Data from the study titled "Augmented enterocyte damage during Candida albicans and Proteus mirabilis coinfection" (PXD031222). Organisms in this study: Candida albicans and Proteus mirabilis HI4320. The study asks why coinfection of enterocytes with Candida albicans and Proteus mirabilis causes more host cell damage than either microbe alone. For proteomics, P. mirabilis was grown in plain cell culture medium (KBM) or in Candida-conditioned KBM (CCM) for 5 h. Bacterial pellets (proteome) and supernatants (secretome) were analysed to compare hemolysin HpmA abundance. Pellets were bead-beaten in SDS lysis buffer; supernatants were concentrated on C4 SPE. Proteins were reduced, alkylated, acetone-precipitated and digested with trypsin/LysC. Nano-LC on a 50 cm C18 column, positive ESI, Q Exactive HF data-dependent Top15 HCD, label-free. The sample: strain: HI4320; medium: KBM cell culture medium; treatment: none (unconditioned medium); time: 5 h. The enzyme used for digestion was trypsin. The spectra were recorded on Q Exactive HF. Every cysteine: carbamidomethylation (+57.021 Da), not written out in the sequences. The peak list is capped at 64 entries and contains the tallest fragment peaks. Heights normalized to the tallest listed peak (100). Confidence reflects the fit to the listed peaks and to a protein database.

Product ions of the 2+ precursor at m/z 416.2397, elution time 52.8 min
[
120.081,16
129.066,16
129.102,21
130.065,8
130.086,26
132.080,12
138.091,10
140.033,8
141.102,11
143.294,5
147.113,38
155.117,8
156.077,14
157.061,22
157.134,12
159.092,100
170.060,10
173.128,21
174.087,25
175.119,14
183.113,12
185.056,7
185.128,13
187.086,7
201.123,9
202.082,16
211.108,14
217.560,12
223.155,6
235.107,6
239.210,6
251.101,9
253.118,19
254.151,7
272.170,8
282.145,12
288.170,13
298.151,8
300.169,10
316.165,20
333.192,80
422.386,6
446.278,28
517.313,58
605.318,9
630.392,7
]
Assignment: NSIALWK [confident]
Calculated monoisotopic mass: 830.4650 Da
Precursor error: -0.2 ppm
Matched intensity: 63%
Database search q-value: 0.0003
Protein's organism: Proteus mirabilis
Stretches of unproven order: N1-S2
Fragment ions: y1-H2O 129.102 | y1-NH3 130.086 | y1 147.113 | int. IA-CO 157.134 | immonium W 159.092 | int. SI-CO 173.128 | a2 174.087 | int. SI-H2O 183.113 | b2-NH3 185.056 | int. IA 185.128 | int. SI 201.123 | b2 202.082 | int. LW 300.169 | y2-NH3 316.165 | y2 333.192 | y3 446.278 | y4 517.313 | y5 630.392